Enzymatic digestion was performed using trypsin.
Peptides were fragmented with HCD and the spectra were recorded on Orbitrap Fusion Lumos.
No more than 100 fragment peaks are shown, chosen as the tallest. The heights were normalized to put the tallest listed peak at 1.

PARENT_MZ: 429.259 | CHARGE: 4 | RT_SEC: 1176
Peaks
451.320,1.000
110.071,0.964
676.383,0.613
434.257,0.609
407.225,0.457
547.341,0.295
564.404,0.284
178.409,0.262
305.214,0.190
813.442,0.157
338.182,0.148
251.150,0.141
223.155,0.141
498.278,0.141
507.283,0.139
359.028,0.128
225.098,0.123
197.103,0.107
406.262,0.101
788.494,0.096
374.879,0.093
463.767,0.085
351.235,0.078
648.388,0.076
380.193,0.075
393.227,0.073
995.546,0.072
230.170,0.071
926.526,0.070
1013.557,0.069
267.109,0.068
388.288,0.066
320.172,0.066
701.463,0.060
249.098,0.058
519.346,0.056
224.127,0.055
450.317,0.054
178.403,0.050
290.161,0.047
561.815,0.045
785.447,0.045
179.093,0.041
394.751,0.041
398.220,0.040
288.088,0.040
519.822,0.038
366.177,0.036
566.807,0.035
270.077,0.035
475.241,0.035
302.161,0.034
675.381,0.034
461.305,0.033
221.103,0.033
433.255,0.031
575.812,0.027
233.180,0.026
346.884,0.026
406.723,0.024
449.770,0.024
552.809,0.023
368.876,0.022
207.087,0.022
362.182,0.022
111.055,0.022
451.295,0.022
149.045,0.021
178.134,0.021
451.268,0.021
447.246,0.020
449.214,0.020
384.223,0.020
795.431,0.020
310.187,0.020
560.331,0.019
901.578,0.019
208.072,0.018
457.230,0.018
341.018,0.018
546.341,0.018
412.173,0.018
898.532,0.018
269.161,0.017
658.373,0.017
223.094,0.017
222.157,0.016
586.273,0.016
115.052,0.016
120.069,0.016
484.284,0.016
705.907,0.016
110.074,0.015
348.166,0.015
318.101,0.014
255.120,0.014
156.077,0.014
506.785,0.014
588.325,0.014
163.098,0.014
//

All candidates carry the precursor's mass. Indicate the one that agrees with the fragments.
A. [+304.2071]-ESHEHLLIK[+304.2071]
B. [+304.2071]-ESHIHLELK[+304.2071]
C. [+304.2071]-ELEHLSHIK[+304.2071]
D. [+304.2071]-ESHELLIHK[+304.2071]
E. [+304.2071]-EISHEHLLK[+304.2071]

Choose C, [+304.2071]-ELEHLSHIK[+304.2071]. Matched b and y ion counts: 4 for A, 4 for B, 20 for C, 6 for D and 5 for E.

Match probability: 0.99
Labelled peaks:
451.320,y1
564.404,y2
701.463,y3
351.235,y3 2+
788.494,y4
394.751,y4 2+
901.578,y5
451.295,y5 2+
519.822,y6 2+
346.884,y6 3+
434.257,b1
547.341,b2
676.383,b3
813.442,b4
407.225,b4 2+
926.526,b5
463.767,b5 2+
1013.557,b6
507.283,b6 2+
575.812,b7 2+
658.373,b3-H2O
795.431,b4-H2O
398.220,b4-H2O 2+
995.546,b6-H2O
498.278,b6-H2O 2+
566.807,b7-H2O 2+
406.262,a1
519.346,a2
648.388,a3
785.447,a4
898.532,a5
197.103,SH-CO internal
207.087,SH-H2O internal
223.155,HL-CO internal
225.098,SH internal
249.098,EH-H2O internal
251.150,HL internal
267.109,EH internal
320.172,HLS-H2O internal
338.182,HLS internal
362.182,LEH-H2O internal
380.193,LEH internal
451.268,LSHI internal
475.241,HLSH internal
110.071,imm(H)
305.214,intact tag